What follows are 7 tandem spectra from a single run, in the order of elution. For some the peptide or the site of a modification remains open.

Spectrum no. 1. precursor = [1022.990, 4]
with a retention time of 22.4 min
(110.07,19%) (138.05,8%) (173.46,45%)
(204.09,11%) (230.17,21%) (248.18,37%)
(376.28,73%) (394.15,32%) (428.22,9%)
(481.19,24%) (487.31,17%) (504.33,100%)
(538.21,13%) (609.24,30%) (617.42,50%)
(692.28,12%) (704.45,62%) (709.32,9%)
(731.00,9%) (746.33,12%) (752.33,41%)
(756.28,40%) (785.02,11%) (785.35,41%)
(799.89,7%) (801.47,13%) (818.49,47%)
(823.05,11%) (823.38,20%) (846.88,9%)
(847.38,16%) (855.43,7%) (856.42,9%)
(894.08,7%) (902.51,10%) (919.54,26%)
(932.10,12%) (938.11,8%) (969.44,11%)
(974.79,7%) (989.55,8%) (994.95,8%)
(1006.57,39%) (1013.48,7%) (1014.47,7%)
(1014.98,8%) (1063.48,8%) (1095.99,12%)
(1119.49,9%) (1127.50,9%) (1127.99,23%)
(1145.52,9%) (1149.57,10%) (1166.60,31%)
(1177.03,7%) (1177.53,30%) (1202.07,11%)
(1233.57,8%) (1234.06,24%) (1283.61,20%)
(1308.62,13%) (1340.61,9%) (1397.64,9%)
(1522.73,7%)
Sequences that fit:
  [TMT6plex]-C[Carbamidomethyl]IHSGAMPQNYQDSLGHEVIVNNQC[Carbamidomethyl]STNSLQK[TMT6plex] picked at isotope +1	55%
  [TMT6plex]-C[Carbamidomethyl]IHSGAMPQNYQDSLGHEVIVNN[Deamidated]QC[Carbamidomethyl]STNSLQK[TMT6plex]	15%
  [TMT6plex]-C[Carbamidomethyl]IHSGAMPQNYQDSLGHEVIVN[Deamidated]NQC[Carbamidomethyl]STNSLQK[TMT6plex]	15%
  [TMT6plex]-C[Carbamidomethyl]IHSGAMPQNYQDSLGHEVIVNNQ[Deamidated]C[Carbamidomethyl]STNSLQK[TMT6plex]	5%
Source protein: A-kinase anchor protein 4 (AKAP4, Q5JQC9)
Location: 741-772
Labelled peaks under the best match:
376.28 → y(1)
504.33 → y(2)
617.42 → y(3)
704.45 → y(4)
818.49 → y(5)
919.54 → y(6)
1006.57 → y(7)
1166.60 → y(8)
1522.73 → y(11)
1233.57 → y(31) 3+
855.43 → b(6)
428.22 → b(6) 2+
994.95 → b(16) 2+
1063.48 → b(17) 2+
709.32 → b(17) 3+
1127.99 → b(18) 2+
752.33 → b(18) 3+
1177.53 → b(19) 2+
785.35 → b(19) 3+
1234.06 → b(20) 2+
823.05 → b(20) 3+
1283.61 → b(21) 2+
1340.61 → b(22) 2+
894.08 → b(22) 3+
1397.64 → b(23) 2+
932.10 → b(23) 3+
974.79 → b(24) 3+
487.31 → y(2)-NH3
801.47 → y(5)-NH3
902.51 → y(6)-NH3
989.55 → y(7)-NH3
1149.57 → y(8)-NH3
1308.62 → b(10)-NH3
799.89 → b(12)-H2O 2+
1119.49 → b(18)-NH3 2+
110.07 → imm. H
823.38 → b(20) 3+ M+1

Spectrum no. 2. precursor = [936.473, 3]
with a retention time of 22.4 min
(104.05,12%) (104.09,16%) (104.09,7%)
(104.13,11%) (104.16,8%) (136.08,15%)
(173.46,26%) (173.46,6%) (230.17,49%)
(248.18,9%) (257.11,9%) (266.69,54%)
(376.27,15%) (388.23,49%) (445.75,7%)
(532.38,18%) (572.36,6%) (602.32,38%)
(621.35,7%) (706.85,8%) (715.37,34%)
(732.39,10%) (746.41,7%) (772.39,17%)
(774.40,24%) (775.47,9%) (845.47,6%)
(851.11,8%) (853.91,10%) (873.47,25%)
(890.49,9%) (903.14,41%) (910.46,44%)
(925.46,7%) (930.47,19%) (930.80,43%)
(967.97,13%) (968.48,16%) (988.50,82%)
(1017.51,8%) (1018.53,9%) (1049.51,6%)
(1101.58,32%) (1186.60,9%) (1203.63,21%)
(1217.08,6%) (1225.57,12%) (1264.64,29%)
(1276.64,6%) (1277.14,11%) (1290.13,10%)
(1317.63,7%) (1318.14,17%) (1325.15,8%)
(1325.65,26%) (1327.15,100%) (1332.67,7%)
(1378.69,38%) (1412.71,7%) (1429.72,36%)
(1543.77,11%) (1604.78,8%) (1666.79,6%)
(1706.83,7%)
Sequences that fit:
  [TMT6plex]-GVC[Carbamidomethyl]K[Succinyl]VDLYNPEGQQDQDRK[TMT6plex]	85%
Theoretical neutral mass: 2806.3962 Da
Share of listed intensity explained: 67%
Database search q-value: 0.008
Source protein: A-kinase anchor protein 4 (AKAP4, Q5JQC9)
Location: 22-40
Labelled peaks:
376.27 → y(1)
532.38 → y(2)
266.69 → y(2) 2+
775.47 → y(4)
388.23 → y(4) 2+
890.49 → y(5)
445.75 → y(5) 2+
1203.63 → y(8)
602.32 → y(8) 2+
1332.67 → y(9)
1429.72 → y(10)
715.37 → y(10) 2+
1543.77 → y(11)
772.39 → y(11) 2+
1706.83 → y(12)
853.91 → y(12) 2+
910.46 → y(13) 2+
967.97 → y(14) 2+
1017.51 → y(15) 2+
774.40 → b(4)
873.47 → b(5)
988.50 → b(6)
1101.58 → b(7)
1264.64 → b(8)
1378.69 → b(9)
1604.78 → b(11)
1186.60 → y(8)-NH3
1412.71 → y(10)-NH3
706.85 → y(10)-NH3 2+
746.41 → a(4)
845.47 → a(5)
930.47 → p-H2O 3+
930.80 → p-NH3 3+
136.08 → imm. Y
230.17 → whole tag
968.48 → y(14) 2+ M+1

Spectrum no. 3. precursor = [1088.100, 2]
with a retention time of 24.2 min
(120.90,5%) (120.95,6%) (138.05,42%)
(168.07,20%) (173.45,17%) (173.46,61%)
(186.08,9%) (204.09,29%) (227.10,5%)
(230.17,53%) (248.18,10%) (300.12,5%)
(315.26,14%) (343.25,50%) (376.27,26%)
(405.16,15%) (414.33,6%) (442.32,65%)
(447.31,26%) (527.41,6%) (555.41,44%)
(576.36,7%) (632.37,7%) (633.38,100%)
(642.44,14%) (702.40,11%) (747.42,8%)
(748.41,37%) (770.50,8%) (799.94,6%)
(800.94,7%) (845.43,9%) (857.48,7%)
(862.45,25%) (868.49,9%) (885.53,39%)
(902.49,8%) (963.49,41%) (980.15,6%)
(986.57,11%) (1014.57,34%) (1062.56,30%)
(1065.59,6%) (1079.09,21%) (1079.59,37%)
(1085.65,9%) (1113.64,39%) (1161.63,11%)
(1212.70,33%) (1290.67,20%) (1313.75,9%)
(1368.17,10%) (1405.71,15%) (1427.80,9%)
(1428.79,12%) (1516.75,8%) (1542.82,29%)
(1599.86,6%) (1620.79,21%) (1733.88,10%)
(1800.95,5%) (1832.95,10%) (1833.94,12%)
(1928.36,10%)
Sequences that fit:
  [TMT6plex]-IVISQDEVVTNN[Deamidated]GEAK[TMT6plex]	98%
Theoretical neutral mass: 2174.1836 Da
Share of listed intensity explained: 73%
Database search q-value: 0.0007
Source protein: Mucin-6 (MUC6, Q6W4X9)
Location: 463-478
Labelled peaks:
376.27 → y(1)
447.31 → y(2)
576.36 → y(3)
633.38 → y(4)
748.41 → y(5)
862.45 → y(6)
963.49 → y(7)
1062.56 → y(8)
1161.63 → y(9)
1290.67 → y(10)
1405.71 → y(11)
1620.79 → y(13)
1733.88 → y(14)
1832.95 → y(15)
343.25 → b(1)
442.32 → b(2)
555.41 → b(3)
642.44 → b(4)
770.50 → b(5)
885.53 → b(6)
1014.57 → b(7)
1113.64 → b(8)
1212.70 → b(9)
1313.75 → b(10)
1427.80 → b(11)
1542.82 → b(12)
868.49 → b(6)-NH3
315.26 → a(1)
414.33 → a(2)
527.41 → a(3)
986.57 → a(7)
1085.65 → a(8)
1079.09 → p-H2O 2+
1079.59 → p-NH3 2+
230.17 → whole tag
1833.94 → y(15) M+1

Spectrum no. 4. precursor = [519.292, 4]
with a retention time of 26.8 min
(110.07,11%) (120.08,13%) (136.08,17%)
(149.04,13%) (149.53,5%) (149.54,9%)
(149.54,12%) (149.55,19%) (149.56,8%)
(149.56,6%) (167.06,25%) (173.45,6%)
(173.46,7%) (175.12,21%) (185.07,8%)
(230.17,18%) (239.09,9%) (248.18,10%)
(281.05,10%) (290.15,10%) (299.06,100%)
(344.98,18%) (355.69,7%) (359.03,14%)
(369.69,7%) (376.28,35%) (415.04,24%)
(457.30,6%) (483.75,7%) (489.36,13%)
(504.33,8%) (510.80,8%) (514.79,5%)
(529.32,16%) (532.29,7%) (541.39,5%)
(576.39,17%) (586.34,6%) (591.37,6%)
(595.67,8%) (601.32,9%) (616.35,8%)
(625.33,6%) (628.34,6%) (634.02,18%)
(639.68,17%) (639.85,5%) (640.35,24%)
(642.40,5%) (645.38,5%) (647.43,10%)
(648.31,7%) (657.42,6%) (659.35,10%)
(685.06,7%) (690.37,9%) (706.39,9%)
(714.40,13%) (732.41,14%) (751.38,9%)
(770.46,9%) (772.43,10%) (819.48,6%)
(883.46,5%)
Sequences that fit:
  [TMT6plex]-LGGLSAPPWAK[TMT6plex]PEDR and a sodium ion in place of a proton (+21.982 Da), position not fixed by the fragments	40%
Labelled peaks:
175.12 → y(1)
290.15 → y(2)
625.33 → y(8) 2+
457.30 → b(3)
657.42 → b(5)
514.79 → p-H2O 4+
230.17 → whole tag

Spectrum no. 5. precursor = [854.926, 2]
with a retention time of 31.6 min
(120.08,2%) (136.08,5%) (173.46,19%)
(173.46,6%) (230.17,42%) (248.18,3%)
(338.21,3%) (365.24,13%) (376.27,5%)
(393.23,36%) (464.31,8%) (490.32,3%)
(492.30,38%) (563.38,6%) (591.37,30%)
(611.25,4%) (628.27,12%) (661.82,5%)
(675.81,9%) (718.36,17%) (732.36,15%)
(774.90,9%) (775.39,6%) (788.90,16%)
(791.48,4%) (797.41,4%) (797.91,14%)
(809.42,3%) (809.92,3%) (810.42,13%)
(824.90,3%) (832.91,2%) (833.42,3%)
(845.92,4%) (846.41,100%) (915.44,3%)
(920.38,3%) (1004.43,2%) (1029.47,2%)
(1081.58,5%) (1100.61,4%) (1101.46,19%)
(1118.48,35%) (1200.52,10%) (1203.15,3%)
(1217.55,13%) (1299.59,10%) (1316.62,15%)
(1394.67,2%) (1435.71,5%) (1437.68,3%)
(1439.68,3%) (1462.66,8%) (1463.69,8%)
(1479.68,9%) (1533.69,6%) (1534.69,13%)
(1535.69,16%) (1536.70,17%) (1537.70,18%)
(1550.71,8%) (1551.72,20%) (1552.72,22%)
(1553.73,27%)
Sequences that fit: no confident match

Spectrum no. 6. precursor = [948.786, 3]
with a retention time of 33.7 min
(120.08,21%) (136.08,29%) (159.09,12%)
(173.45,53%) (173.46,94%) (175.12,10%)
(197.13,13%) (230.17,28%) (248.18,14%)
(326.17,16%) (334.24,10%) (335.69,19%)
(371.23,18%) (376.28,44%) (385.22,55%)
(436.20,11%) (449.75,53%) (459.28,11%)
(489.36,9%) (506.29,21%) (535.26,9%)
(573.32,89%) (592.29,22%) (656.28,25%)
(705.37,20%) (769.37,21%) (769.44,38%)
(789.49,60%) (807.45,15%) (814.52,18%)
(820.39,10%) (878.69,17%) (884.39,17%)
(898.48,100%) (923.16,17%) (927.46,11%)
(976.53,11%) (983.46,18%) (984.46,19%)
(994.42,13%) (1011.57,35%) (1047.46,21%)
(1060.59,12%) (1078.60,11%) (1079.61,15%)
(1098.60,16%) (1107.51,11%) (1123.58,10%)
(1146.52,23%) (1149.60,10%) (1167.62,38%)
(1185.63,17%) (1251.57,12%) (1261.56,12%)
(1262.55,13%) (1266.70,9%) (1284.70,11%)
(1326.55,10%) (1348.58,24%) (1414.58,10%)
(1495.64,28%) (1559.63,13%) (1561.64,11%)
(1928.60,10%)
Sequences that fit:
  [TMT6plex]-TQNPVEISSVFSDYYDLGYNM[Oxidation]R picked at isotope +1	99%
Theoretical neutral mass: 2842.3323 Da
Share of listed intensity explained: 52%
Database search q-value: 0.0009
Source protein: Ciliary microtubule inner protein 4 (CIMIP4, O43247)
Location: 185-206
Labelled peaks:
175.12 → y(1)
436.20 → y(3)
656.28 → y(5)
769.37 → y(6)
884.39 → y(7)
1047.46 → y(8)
459.28 → b(2)
573.32 → b(3)
769.44 → b(5)
898.48 → b(6)
1011.57 → b(7)
1098.60 → b(8)
1185.63 → b(9)
1284.70 → b(10)
535.26 → y(4)-CH4SO
592.29 → y(5)-CH4SO
705.37 → y(6)-CH4SO
820.39 → y(7)-CH4SO
983.46 → y(8)-CH4SO
1146.52 → y(9)-CH4SO
1261.56 → y(10)-CH4SO
1348.58 → y(11)-CH4SO
1495.64 → y(12)-CH4SO
1167.62 → b(9)-H2O
1266.70 → b(10)-H2O
326.17 → int. PVE
120.08 → imm. F
136.08 → imm. Y
230.17 → whole tag
984.46 → y(8)-CH4SO M+1
1262.55 → y(10)-CH4SO M+1

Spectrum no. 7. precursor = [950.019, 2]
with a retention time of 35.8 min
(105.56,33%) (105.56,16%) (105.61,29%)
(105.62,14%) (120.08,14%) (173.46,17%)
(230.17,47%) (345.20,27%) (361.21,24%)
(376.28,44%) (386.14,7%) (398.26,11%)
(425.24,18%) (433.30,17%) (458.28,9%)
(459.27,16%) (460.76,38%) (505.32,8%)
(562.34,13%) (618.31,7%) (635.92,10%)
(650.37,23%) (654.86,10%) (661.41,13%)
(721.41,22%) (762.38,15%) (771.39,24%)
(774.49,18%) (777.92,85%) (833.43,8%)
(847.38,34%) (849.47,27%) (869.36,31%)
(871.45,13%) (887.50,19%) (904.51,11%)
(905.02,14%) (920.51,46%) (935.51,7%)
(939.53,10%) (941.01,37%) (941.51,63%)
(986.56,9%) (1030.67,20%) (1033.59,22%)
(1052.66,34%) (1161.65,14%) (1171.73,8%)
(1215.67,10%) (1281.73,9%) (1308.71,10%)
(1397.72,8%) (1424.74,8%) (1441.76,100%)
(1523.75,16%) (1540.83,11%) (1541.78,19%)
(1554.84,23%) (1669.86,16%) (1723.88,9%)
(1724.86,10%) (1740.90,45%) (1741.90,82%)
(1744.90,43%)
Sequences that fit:
  [TMT6plex]-DIC[Carbamidomethyl]NDVLSLLEK[TMT6plex] with a sodium ion in place of a proton (+21.982 Da); the site is not settled	30%
Labelled peaks:
376.28 → y(1)
1052.66 → y(7)
1281.73 → y(9)
1441.76 → y(10)
1554.84 → y(11)
777.92 → y(11) 2+
345.20 → b(1)
458.28 → b(2)
618.31 → b(3)
847.38 → b(5)
941.01 → p-H2O 2+
941.51 → p-NH3 2+
230.17 → whole tag

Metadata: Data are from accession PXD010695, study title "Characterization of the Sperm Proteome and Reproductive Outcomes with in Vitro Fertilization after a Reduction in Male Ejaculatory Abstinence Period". The sample under study is from Homo sapiens. Experimental condition: material: sperm from semen; clinical group: normal. The sample was digested using trypsin. Acquired on Orbitrap Fusion with HCD.